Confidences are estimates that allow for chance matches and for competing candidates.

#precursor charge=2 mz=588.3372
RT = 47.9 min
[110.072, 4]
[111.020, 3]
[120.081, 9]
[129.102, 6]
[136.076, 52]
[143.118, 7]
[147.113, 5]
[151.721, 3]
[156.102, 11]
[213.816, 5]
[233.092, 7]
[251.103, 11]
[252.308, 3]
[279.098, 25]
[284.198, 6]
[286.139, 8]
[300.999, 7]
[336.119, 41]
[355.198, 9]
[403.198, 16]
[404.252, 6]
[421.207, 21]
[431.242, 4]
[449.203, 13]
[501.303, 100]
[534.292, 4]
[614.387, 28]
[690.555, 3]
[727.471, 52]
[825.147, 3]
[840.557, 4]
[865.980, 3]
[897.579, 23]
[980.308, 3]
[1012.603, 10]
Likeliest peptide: YDGIILPGK(lac)K (0.90)
Modifications: lactylation on K9; Molecular formula: C55H90N12O16; Explained intensity: 81%; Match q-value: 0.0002; Residues whose order the peaks leave open: G8-K9
Peak labels: y1-H2O = 129.10, imm. Y = 136.08, y1 = 147.11, a2 = 251.10, b2 = 279.10, int. GII = 284.20, int. DGI = 286.14, b3 = 336.12, int. PGK(lac) = 355.20, y3 = 404.25, a4 = 421.21, b4 = 449.20, y4 = 501.30, y5 = 614.39, y6 = 727.47, y7 = 840.56, y8 = 897.58, y9 = 1012.60

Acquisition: Sample from Frankliniella sp. BIOUG14947-G11. Conditions of this sample: material: whole insect; extract: anti-lactyllysine immunoaffinity enrichment. The protein sample was treated with trypsin for digestion. Spectra were recorded on Q Exactive HF using HCD fragmentation.